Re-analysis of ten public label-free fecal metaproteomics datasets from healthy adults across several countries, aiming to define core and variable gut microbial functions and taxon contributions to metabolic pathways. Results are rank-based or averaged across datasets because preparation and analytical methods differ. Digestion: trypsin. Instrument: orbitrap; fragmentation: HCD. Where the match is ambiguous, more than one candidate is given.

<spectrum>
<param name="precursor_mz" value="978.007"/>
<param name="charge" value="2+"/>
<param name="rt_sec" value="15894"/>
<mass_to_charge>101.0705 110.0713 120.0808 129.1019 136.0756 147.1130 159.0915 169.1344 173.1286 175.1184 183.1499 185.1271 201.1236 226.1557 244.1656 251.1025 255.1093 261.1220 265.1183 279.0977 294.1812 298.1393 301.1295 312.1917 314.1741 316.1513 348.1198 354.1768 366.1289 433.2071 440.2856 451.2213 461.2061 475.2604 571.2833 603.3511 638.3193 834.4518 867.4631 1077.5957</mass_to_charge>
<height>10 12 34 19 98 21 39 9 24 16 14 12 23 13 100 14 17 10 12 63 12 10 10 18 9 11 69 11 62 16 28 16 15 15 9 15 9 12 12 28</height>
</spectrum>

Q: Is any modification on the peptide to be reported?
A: No reportable modification.

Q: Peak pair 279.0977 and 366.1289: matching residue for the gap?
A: Taking the difference yields 87.0312, in agreement with serine (S), residue mass 87.0320.

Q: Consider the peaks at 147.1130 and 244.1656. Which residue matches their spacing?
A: The residue matching the gap of 97.0526 is proline (P), residue mass 97.0528.

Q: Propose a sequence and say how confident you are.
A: YDSIVWNPITYYPVPK, 99%

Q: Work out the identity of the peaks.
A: y1-H2O (129.10), imm(Y) (136.08), y1 (147.11), imm(W) (159.09), SI-CO internal (173.13), SI internal (201.12), y2-H2O (226.16), y2 (244.17), a2 (251.10), YP internal (261.12), TY internal (265.12), b2 (279.10), PVP internal (294.18), DSI-H2O internal (298.14), WN internal (301.13), PIT internal (312.19), DSI internal (316.15), b3-H2O (348.12), b3 (366.13), y4 (440.29), b4-H2O (461.21), y5 (603.35), PITYY internal (638.32), y7 (867.46), y9 (1077.60)

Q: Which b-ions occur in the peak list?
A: b2 and b3.

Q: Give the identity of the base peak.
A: Assignment for m/z 244.1656: y2, i.e. the last 2 residues (PK), charge 1+.

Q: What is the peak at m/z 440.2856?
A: What appears at m/z 440.2856 is y4, namely the last 4 residues (PVPK), charge 1+.